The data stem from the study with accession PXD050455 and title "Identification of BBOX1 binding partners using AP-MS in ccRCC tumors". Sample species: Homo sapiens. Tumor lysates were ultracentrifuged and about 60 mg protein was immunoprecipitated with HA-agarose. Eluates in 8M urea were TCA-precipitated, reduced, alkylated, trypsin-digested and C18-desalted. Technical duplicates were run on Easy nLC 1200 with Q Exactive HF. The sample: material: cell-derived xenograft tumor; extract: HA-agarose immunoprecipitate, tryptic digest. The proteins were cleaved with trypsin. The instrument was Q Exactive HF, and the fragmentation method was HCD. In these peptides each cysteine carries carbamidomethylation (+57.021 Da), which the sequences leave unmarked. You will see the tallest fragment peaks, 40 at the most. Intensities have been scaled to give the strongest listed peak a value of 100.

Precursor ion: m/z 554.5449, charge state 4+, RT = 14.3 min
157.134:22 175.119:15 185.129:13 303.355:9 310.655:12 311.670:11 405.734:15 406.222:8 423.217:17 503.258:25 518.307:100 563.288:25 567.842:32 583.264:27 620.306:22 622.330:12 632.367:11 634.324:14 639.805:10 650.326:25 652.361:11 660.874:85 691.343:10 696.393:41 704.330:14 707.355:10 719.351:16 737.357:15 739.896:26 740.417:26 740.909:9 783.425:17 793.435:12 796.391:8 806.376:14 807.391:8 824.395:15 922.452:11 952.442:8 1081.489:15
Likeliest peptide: SRATSFSSAGEVPKPRPPSTR (99%)
Modified residues: none | Chemical formula: C94H155N31O31 | Error: -0.0 ppm | Intensity explained: 62% | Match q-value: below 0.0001 | Protein match: Zinc finger protein 185 (ZNF185, O15231) | Location: 60-80 | Species: Homo sapiens | Measured neutral mass: 2214.150 Da
Peak labels:
mz,ion
175.12,y1
405.73,y7²⁺
518.31,y9²⁺
567.84,y10²⁺
632.37,y11²⁺
660.87,y12²⁺
696.39,y13²⁺
783.43,y15²⁺
503.26,b5
650.33,b6
737.36,b7
824.40,b8
952.44,b10
1081.49,b11
793.44,y7-NH3
652.36,y12-NH3²⁺
719.35,b7-H2O
806.38,b8-H2O
622.33,a6
796.39,a8